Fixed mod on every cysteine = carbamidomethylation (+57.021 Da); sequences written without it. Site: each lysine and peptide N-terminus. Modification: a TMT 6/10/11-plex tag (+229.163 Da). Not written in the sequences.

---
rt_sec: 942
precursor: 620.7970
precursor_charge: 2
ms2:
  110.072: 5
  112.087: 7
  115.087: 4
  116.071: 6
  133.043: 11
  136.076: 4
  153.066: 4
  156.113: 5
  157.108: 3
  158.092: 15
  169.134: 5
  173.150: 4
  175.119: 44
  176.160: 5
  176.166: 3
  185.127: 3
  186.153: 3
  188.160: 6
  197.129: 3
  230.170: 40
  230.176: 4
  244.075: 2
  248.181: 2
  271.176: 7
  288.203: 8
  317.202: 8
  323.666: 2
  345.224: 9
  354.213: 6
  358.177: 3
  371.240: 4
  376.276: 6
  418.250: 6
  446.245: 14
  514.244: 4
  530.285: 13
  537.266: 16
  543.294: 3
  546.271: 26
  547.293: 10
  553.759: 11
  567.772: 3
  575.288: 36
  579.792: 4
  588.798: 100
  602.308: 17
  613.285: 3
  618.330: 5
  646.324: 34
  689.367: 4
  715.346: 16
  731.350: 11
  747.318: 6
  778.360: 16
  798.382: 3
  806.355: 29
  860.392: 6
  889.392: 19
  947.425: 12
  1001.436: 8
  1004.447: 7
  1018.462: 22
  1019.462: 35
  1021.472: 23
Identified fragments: 175.12 [y1], 288.20 [y2], 317.20 [b1], 446.25 [b2], 575.29 [b3], 646.32 [b4], 806.36 [b5], 157.11 [y1-H2O], 158.09 [y1-NH3], 271.18 [y2-NH3], 371.24 [y3-CH4SO], 602.31 [y5-CH4SO], 731.35 [y6-CH4SO], 860.39 [y7-CH4SO], 889.39 [b6-CH4SO], 418.25 [a2], 547.29 [a3], 618.33 [a4], 778.36 [a5], 588.80 [precursor-CH4SO^2], 112.09 [imm R-NH3], 133.04 [imm C(cam)], 230.17 [tag ion]
ID: SEEACM[+15.9949]LR
Match probability: 0.99
Mods: oxidation on M6; Elemental formula: C46[13C]4H86N13[15N]O18S2; Precursor mass error: +0.3 ppm; Intensity explained: 59%; Backbone bonds with an ion: 7 of 7; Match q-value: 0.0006; Protein match: Kunitz-type protease inhibitor 2 (SPINT2, O43291); Measured neutral mass: 1239.579 Da; Stretches of unproven order: none

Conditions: Sampled organism(s): Homo sapiens. Sample conditions: run type: fraction series; material: cells; fraction: 1. The proteins were cleaved with trypsin. Acquisition: HCD on Q Exactive HF.